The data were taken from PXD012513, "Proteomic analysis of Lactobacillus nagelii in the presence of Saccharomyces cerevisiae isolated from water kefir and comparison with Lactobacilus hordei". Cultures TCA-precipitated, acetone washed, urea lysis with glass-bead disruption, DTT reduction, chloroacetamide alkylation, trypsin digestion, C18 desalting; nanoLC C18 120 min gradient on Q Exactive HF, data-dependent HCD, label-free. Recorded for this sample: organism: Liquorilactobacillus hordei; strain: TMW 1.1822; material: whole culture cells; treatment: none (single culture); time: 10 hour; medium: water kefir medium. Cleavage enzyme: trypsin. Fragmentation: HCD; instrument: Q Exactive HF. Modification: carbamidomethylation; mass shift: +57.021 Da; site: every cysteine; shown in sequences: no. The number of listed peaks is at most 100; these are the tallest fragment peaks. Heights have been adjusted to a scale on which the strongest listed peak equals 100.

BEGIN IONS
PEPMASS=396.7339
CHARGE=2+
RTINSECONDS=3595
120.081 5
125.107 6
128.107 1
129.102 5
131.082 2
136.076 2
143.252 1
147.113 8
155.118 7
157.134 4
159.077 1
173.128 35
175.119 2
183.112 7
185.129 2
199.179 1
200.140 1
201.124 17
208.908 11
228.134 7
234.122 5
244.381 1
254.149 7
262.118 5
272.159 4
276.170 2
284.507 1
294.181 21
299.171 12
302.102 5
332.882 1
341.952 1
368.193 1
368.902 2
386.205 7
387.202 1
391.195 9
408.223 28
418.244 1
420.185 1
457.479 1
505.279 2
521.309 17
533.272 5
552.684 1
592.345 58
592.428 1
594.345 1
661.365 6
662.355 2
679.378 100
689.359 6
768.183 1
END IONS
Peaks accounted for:
120.081,F immonium
129.102,y1-18
131.082,internal SA-28
147.113,y1
157.134,internal AI-28
159.077,internal SA
173.128,a2
183.112,b2-18
185.129,internal AI
200.140,internal IN-28
201.124,b2
228.134,internal IN
234.122,internal NF-28
254.149,b3-18
262.118,internal NF
272.159,b3
276.170,y2-18
294.181,y2
299.171,internal AIN
386.205,internal SAIN
391.195,y3-17
408.223,y3
521.309,y4
592.345,y5
661.365,y6-18
662.355,y6-17
679.378,y6
Candidates:
1) LSAINFK, secure
Modified residues: none | Calculated mass: 791.4541 Da | Mass error: -1.1 ppm | Backbone bonds with an ion: 6 of 6 | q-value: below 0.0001 | Neutral mass: 791.453 Da